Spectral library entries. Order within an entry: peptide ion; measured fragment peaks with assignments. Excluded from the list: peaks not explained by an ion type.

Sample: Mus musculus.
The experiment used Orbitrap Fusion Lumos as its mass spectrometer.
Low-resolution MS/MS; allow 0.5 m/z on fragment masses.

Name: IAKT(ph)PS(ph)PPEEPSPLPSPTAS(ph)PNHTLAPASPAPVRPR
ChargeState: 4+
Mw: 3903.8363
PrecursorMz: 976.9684
• 167.08(16) b2-H2O
• 175.10(9) y1
• 185.13(15) b2
• 272.08(11) y2
• 396.25(20) b4-H3PO4
• 494.33(8) b4
• 624.42(9) y5
• 660.31(13) b6-H3PO4
• 735.46(30) y21+++ or y14++
• 792.45(11) y7
• 841.26(36) y16++
• 879.55(11) y8
• 1047.55(11) y10
• 1102.28(100) y22-H3PO4++ or y21++
• 1118.64(10) y11
END
Posterior probability: 85%